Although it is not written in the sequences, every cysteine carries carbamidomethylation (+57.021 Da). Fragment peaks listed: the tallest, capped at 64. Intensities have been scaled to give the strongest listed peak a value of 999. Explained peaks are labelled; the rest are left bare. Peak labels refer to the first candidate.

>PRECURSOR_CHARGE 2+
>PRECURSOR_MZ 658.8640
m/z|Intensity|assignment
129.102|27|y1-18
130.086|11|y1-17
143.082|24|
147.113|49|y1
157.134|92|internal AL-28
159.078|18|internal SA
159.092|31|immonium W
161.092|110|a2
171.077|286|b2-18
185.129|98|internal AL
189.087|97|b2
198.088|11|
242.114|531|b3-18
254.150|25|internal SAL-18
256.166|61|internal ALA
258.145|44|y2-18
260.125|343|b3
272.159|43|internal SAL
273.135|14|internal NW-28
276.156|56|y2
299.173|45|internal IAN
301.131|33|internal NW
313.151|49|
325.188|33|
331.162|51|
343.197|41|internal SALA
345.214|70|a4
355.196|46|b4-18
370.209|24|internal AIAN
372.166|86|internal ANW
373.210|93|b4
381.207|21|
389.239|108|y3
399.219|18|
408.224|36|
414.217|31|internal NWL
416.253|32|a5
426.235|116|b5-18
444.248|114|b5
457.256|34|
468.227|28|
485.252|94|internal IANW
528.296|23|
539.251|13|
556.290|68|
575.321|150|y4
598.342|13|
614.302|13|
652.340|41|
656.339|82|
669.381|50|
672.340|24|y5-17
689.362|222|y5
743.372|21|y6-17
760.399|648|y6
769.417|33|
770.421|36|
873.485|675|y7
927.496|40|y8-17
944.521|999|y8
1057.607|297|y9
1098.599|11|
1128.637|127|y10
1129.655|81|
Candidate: TSALAIANWLEK
Reliability: near certain, 99%
Formula: C60H97N15O18
Theoretical neutral mass: 1315.7136 Da
Mass error: -0.1 ppm
Cleavages seen: 10 of 11
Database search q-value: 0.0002
Protein match: cystathionine gamma-lyase (LOC113502164, A0A7E5WG34)
Residues: 266-277
Organism: Trichoplusia ni
Measured neutral mass: 1315.713 Da
Residues the ladder does not order: T1-S2

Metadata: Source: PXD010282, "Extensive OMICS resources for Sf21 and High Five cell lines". Species in the dataset: Spodoptera frugiperda and Trichoplusia ni. The proteins were cleaved with trypsin. These are deconvoluted peaks, so an ion of higher charge, the precursor included, can appear at its 1+ m/z.